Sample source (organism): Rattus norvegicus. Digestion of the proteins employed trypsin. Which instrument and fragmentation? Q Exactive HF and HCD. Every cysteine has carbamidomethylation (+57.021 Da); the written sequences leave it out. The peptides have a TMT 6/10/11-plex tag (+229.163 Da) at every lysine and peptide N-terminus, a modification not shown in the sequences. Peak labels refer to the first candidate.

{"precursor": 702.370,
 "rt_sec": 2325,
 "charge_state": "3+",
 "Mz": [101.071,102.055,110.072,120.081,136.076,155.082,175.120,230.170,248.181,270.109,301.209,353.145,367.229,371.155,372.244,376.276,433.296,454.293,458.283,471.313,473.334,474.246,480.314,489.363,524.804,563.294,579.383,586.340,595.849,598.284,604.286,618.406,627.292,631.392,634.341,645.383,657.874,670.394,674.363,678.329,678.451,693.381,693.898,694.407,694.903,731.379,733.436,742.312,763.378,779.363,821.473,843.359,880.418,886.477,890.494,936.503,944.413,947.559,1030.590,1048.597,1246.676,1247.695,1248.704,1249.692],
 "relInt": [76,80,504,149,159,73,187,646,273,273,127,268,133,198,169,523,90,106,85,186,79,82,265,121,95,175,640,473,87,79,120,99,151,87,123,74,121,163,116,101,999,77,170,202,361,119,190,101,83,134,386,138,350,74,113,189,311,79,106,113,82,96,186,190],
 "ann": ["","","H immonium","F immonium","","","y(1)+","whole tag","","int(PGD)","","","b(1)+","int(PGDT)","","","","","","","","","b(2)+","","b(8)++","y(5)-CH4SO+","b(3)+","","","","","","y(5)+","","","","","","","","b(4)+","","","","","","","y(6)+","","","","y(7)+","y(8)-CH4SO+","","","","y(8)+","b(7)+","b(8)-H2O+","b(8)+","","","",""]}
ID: HLVVPGDTITTDTGFM[Oxidation]R (confidence 99%)
PTMs: oxidation on M16
Formula: C89[13C]4H150N23[15N]O29S
Theoretical neutral mass: 2104.0826 Da
Share of listed intensity explained: 45%
Cleavages seen: 11 of 16
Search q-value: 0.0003
Protein match: Exosome complex component RRP4 (Exosc2, A6JU28)
Position in protein: 25-41